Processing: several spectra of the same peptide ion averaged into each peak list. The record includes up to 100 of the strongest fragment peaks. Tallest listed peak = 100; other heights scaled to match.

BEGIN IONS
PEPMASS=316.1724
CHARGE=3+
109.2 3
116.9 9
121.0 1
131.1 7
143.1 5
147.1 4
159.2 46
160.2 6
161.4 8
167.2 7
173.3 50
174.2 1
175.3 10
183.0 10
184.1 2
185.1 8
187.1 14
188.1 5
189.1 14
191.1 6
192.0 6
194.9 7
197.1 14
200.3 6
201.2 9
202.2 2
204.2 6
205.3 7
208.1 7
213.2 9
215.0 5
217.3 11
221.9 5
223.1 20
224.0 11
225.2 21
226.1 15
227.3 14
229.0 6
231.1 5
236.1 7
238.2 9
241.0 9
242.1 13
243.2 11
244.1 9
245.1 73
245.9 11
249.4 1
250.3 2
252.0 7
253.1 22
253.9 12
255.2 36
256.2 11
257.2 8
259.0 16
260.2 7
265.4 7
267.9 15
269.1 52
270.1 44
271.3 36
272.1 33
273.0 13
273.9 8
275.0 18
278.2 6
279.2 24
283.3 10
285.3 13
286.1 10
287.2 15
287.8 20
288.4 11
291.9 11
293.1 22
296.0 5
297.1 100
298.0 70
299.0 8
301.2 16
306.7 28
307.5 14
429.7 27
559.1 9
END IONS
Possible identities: {"SPIGGM[Oxidation]AGIK": 0.95}
Calculated mass: 945.4954 Da | Explained intensity: 12% | Backbone bonds with an ion: 4 of 9 | Order not shown by the fragments: S1-P2, I3-G4, G5-A7, G8-I9
Fragment matches: 147.1 -> y1, 159.2 -> y3++, 185.1 -> b2, 297.1 -> y6++

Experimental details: The origin of the sample is Gallus gallus. Fragmentation used: CID. The fragment scans are low resolution (about ±0.5 m/z).